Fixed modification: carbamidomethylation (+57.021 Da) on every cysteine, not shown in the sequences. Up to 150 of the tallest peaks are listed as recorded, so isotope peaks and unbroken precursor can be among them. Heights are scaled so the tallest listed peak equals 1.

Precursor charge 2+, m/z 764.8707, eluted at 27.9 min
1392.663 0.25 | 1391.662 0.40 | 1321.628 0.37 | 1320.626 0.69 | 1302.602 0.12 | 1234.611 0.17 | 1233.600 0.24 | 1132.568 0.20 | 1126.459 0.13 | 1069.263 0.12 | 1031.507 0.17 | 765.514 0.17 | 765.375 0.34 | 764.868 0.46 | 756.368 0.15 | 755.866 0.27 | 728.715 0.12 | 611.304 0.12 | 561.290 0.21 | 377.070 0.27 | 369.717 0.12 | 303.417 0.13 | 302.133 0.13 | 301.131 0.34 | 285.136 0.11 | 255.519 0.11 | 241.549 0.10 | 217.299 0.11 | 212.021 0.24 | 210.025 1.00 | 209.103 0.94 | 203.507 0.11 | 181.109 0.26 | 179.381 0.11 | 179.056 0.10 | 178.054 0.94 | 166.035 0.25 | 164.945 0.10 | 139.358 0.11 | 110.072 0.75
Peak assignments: y5 (561.290), y9 (1031.507), y10 (1132.568), y11 (1233.600), y12 (1320.626), y13 (1391.662), b2 (209.103), b6 (611.304), y12-H2O (1302.602), a2 (181.109), precursor-H2O^2+ (755.866), precursor^2+ (764.868), immonium H (110.072), precursor-H2O^2+ iso1 (756.368), precursor^2+ iso1 (765.375), y11 iso1 (1234.611), y12 iso1 (1321.628), y13 iso1 (1392.663)
Peptide call: HASTTLNQDEAVSR
Posterior probability: 99%
Mods: none; Theoretical neutral mass: 1527.7277 Da; Intensity explained: 56%; Bonds covered: 7 of 13; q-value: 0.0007; Measured neutral mass: 1527.727 Da

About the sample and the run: Proteins were proteolysed with trypsin. The peptide ions were fragmented by HCD; the mass spectrometer was Q Exactive.